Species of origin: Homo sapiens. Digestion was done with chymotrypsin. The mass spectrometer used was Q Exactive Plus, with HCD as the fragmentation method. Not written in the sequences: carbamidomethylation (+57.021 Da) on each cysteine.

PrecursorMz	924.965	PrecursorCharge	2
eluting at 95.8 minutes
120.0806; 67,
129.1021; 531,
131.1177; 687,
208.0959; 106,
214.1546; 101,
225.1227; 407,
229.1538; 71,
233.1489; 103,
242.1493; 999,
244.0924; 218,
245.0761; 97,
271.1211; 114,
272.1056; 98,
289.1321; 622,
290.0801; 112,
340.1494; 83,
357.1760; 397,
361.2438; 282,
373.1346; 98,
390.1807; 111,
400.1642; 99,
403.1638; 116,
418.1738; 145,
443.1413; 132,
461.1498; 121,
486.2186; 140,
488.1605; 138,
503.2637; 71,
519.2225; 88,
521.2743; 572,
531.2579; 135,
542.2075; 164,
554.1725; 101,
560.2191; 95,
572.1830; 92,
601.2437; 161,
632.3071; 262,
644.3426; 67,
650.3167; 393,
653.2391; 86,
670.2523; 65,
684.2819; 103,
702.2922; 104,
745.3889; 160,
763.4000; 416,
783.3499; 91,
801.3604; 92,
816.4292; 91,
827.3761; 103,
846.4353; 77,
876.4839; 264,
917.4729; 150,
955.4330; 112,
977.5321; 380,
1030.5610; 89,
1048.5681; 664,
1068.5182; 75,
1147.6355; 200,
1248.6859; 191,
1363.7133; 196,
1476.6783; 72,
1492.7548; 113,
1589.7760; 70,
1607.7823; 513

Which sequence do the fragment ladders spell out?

The neutral mass is 1847.915 Da for the 2+ precursor at m/z 924.965.

Reading from the C-terminal end, the y series starts at water plus a proton (19.018):
y2 233.1489: +214.1311 = a mass that would fit L/I + T
y3 361.2438: +128.0949 = K
y4 521.2743: +160.0305 = C(+57.02)
y5 650.3167: +129.0424 = E
y6 763.4000: +113.0833 = L/I
y7 876.4839: +113.0839 = L/I
y8 977.5321: +101.0482 = T
y9 1048.5681: +71.0360 = A
y10 1147.6355: +99.0674 = V
y11 1248.6859: +101.0504 = T
y12 1363.7133: +115.0274 = D
y13 1492.7548: +129.0415 = E
y14 1607.7823: +115.0275 = D
What remains between the final y ion and the whole peptide (MH+)? 241.14 = a mass that would fit L/I + Q

b ladder as read from the N-terminus, with a proton (1.007) as the base:
b2 242.1493: +241.1420 = a mass that would fit L/I + Q
b3 357.1760: +115.0267 = D
b4 486.2186: +129.0426 = E
b5 601.2437: +115.0251 = D
b6 702.2922: +101.0485 = T
b7 801.3604: +99.0682 = V

Reading, N- to C-terminus: <241.1420>DEDTVATLLECK<214.1311> (unresolved stretches are given as masses). I and L are not distinguished.

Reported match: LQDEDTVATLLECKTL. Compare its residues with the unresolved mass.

241.1420: LQ, 241.143 by calculation
214.1311: TL, 214.132 by calculation
Total: 1847.919 Da calculated, 1847.915 Da from the precursor.

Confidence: very high, 99%
Assigned peaks:
* 214.1546 = a2
* 225.1227 = b2-NH3
* 233.1489 = y2
* 242.1493 = b2
* 244.0924 = QD internal
* 245.0761 = DE internal
* 289.1321 = CK internal
* 290.0801 = EC internal
* 340.1494 = b3-NH3
* 357.1760 = b3
* 361.2438 = y3
* 373.1346 = QDE internal
* 390.1807 = CKT internal
* 400.1642 = ECK-H2O internal
* 403.1638 = LEC internal
* 418.1738 = ECK internal
* 461.1498 = DEDT internal
* 486.2186 = b4
* 488.1605 = QDED internal
* 503.2637 = y4-H2O
* 519.2225 = ECKT internal
* 521.2743 = y4
* 531.2579 = LECK internal
* 601.2437 = b5
* 632.3071 = y5-H2O
* 650.3167 = y5
* 684.2819 = b6-H2O
* 702.2922 = b6
* 745.3889 = y6-H2O
* 763.4000 = y6
* 783.3499 = b7-H2O
* 801.3604 = b7
* 876.4839 = y7
* 955.4330 = b9-H2O
* 977.5321 = y8
* 1030.5610 = y9-H2O
* 1048.5681 = y9
* 1068.5182 = b10-H2O
* 1147.6355 = y10
* 1248.6859 = y11
* 1363.7133 = y12
* 1492.7548 = y13
* 1589.7760 = y14-H2O
* 1607.7823 = y14